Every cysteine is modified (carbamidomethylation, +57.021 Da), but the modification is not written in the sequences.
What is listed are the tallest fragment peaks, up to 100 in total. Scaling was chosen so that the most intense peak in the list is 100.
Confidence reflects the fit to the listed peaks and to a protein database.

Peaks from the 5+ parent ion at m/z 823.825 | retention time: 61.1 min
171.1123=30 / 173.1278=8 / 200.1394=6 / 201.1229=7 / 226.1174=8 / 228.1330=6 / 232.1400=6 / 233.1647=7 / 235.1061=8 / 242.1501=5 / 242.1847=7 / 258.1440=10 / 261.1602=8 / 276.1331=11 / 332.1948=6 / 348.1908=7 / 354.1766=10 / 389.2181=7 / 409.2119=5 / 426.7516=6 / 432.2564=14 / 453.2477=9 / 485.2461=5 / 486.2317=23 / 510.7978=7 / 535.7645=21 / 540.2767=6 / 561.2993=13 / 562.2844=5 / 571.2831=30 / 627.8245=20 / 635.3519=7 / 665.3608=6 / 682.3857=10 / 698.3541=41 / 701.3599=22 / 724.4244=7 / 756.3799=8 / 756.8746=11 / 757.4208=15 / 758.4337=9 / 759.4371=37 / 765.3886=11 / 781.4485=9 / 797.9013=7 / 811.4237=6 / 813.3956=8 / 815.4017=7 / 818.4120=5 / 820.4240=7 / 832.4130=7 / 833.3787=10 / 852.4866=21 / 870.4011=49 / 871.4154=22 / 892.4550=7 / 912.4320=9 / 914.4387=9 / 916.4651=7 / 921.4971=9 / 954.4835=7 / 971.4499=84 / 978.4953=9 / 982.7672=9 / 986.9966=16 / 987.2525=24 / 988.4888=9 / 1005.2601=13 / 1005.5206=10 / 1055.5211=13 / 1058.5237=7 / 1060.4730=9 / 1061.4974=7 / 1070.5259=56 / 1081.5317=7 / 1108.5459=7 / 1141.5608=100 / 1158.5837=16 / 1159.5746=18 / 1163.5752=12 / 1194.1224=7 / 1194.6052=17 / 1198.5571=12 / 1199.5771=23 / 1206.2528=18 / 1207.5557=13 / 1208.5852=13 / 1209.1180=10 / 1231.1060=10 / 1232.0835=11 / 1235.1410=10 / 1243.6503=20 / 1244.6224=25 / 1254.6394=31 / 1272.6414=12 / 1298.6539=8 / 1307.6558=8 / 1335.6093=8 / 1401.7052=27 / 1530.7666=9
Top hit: VASLKPQQVSIQFQVHYTTNTDVQFIAVTGDHESLGR at M+1
Probability correct: 75%
Alternative assignments: none
Precursor neutral mass: 4114.089 Da (M+1 peak)
Fragment annotation:
| m/z | ion |
|---|---|
| 1141.5608 | y11 |
| 971.4499 | y9 |
| 1070.5259 | y10 |
| 870.4011 | y8 |
| 698.3541 | y6 |
| 1254.6394 | y12 |
| 571.2831 | y11++ |
| 171.1123 | b2 |
| 1401.7052 | y13 |
| 486.2317 | y9++ |
| 701.3599 | y13++ |
| 852.4866 | b8 |
| 535.7645 | y10++ |
| 1243.6503 | b22++ |
| 627.8245 | y12++ |
| 432.2564 | y4 |
| 561.2993 | y5 |
| 765.3886 | y14++ |
| 756.8746 | y14-NH3++ |
| 276.1331 | internal QF |
| 354.1766 | internal PQQ |
| 258.1440 | b3 |
| 1235.1410 | b22-NH3++ |
| 1231.1060 | y22++ |
| 453.2477 | internal PQQV |
| 914.4387 | y17-NH3++ |
| 988.4888 | y26+++ |
| 261.1602 | internal FI |
| 226.1174 | internal PQ |
| 813.3956 | y7 |
| 173.1278 | internal SL-CO |
| 756.3799 | y14-H2O++ |
| 201.1229 | internal SL |
| 233.1647 | internal FI-CO |
| 510.7978 | b10-H2O++ |
| 389.2181 | internal IQF |
| 242.1847 | internal LK |
| 724.4244 | b7 |
| 540.2767 | internal PQQVS |
| 228.1330 | internal QV |
| 200.1394 | internal QV-CO |
| 232.1400 | y2 |
| 332.1948 | internal FIA |
| 426.7516 | b8++ |
| 562.2844 | y11-H2O++ |
| 242.1501 | internal IQ |

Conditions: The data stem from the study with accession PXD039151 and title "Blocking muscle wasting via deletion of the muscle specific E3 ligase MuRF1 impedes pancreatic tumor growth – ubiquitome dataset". The sample was sourced from Mus musculus. The sample: material: tibialis anterior muscle (pooled); extract: diGly (K-ε-GG) ubiquitin remnant peptide enrichment. Proteolytic enzyme: trypsin. The measurements used Orbitrap Fusion Lumos as the mass spectrometer and HCD for fragmentation.